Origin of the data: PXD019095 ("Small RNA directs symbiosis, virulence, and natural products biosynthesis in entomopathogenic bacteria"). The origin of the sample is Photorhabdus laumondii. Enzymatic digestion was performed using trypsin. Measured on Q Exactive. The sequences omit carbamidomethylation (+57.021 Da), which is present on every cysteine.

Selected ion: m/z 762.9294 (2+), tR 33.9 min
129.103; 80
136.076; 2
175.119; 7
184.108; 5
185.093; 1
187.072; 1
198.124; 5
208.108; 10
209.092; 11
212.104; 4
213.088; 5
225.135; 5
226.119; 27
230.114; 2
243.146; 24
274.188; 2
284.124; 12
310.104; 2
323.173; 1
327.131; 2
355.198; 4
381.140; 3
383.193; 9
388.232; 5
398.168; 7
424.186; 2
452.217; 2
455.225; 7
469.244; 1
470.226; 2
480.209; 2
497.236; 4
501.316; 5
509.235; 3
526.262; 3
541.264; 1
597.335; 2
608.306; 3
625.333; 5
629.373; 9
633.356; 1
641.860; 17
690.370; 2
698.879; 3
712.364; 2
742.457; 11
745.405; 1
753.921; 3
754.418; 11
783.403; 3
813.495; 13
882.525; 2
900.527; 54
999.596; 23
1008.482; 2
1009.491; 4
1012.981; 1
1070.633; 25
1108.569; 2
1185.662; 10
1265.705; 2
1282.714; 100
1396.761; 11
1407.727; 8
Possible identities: {"KNPDAVSALQLNVR": "99%"}
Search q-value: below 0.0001
Protein match: Carbon-nitrogen hydrolase family protein (GPY51_21835, A0A6L9JUK4)
Position in protein: 237-250
Taxon: Photorhabdus laumondii
Residues the ladder does not order: none
Marked peaks:
129.103; 80 (n/a)
136.076; 2 (n/a)
175.119; 7 (y1)
184.108; 5 (int NP-CO)
185.093; 1 (int PD-CO)
187.072; 1 (int DA)
198.124; 5 (n/a)
208.108; 10 (n/a)
209.092; 11 (n/a)
212.104; 4 (int NP)
213.088; 5 (int PD)
225.135; 5 (b2-H2O)
226.119; 27 (b2-NH3)
230.114; 2 (n/a)
243.146; 24 (b2)
274.188; 2 (y2)
284.124; 12 (int PDA)
310.104; 2 (n/a)
323.173; 1 (b3-NH3)
327.131; 2 (int NPD)
355.198; 4 (n/a)
381.140; 3 (n/a)
383.193; 9 (int PDAV)
388.232; 5 (y3)
398.168; 7 (int NPDA)
424.186; 2 (n/a)
452.217; 2 (n/a)
455.225; 7 (b4)
469.244; 1 (n/a)
470.226; 2 (int PDAVS)
480.209; 2 (n/a)
497.236; 4 (n/a)
501.316; 5 (y4)
509.235; 3 (b5-NH3)
526.262; 3 (b5)
541.264; 1 (int PDAVSA)
597.335; 2 (a6)
608.306; 3 (b6-NH3)
625.333; 5 (b6)
629.373; 9 (y5)
633.356; 1 (n/a)
641.860; 17 (y12^2)
690.370; 2 (y13-NH3^2)
698.879; 3 (y13^2)
712.364; 2 (b7)
742.457; 11 (y6)
745.405; 1 (n/a)
753.921; 3 (parent-H2O^2)
754.418; 11 (parent-NH3^2)
783.403; 3 (b8)
813.495; 13 (y7)
882.525; 2 (y8-H2O)
900.527; 54 (y8)
999.596; 23 (y9)
1008.482; 2 (n/a)
1009.491; 4 (n/a)
1012.981; 1 (n/a)
1070.633; 25 (y10)
1108.569; 2 (n/a)
1185.662; 10 (y11)
1265.705; 2 (n/a)
1282.714; 100 (y12)
1396.761; 11 (y13)
1407.727; 8 (n/a)